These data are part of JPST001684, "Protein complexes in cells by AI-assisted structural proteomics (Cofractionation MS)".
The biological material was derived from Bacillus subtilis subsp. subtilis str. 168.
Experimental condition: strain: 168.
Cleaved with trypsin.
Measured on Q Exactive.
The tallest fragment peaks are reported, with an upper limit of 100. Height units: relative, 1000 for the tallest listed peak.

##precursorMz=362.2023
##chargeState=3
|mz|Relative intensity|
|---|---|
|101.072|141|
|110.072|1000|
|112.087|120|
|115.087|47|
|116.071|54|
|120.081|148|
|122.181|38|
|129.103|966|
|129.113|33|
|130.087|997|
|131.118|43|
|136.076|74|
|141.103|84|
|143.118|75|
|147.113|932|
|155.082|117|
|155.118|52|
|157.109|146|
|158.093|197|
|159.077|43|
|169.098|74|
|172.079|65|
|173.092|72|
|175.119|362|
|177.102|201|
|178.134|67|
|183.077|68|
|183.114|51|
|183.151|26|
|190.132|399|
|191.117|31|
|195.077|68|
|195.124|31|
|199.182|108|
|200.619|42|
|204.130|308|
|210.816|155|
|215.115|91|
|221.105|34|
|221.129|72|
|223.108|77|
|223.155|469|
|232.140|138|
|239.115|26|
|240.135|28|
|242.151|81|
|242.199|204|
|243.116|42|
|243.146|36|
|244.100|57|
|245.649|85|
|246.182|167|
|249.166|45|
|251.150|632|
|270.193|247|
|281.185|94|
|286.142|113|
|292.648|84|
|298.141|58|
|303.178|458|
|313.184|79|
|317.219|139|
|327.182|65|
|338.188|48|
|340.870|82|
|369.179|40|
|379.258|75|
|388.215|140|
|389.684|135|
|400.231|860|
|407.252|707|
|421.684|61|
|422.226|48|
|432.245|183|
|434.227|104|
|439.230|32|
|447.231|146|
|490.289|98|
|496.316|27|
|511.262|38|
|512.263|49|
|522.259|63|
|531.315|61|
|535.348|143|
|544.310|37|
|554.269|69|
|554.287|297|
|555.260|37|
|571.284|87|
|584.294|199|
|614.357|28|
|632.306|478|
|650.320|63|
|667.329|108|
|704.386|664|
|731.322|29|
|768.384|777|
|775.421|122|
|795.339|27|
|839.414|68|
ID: RIHM(+15.99)VDAVK
Reliability: 99%
Precursor mass error: -0.8 ppm
Explained intensity: 49%
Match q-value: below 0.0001
Source protein: Lysine--tRNA ligase (lysS, P37477)
Measured neutral mass: 1083.585 Da
Order not shown by the fragments: R1-I2
What each peak is: y1 (147.113), y2 (246.182), y3 (317.219), y4 (432.245), y5 (531.315), b2 (270.193), b3 (407.252), b3 2+ (204.130), b4 (554.287), b5 2+ (327.182), b6 (768.384), b7 (839.414), y1-H2O (129.103), y1-NH3 (130.087), b3-H2O 2+ (195.124), b4-CH4SO (490.289), b6-CH4SO (704.386), b7-CH4SO (775.421), a1 (129.113), a2 (242.199), a3 (379.258), p-CH4SO 3+ (340.870), int VDA (286.142), Imm-H (110.072), Imm-R-NH3 (112.087)